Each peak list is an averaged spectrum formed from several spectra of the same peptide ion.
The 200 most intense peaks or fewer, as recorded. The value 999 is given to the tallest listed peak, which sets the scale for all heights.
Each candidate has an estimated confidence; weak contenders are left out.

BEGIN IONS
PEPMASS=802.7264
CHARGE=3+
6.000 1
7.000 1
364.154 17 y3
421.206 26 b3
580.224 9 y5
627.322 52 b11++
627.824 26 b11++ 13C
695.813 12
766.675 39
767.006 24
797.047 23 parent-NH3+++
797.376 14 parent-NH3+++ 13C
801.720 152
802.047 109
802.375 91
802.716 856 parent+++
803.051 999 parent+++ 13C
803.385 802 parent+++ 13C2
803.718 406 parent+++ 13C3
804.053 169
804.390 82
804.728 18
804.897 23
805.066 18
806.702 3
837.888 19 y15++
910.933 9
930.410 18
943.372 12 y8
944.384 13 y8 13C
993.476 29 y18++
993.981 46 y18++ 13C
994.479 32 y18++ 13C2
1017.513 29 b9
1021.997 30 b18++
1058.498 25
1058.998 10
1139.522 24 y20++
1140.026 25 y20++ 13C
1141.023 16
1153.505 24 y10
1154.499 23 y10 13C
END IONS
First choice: KYEPTIGVEVHPLDFTTN[+0.9840]C[+57.0215]GK [90%]
Chemical formula: C107H164N26O35S
Theoretical neutral mass: 2405.1573 Da
Intensity explained: 81%
Backbone bonds with an ion: 8 of 20
Order taken from the database: Y2-E3, P4-I6, G7-E9, V10-H11, P12-L13, D14-T16, T17-N18, C19-K21

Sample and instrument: The specimen is from Zea mays. Fragmentation mode: CID.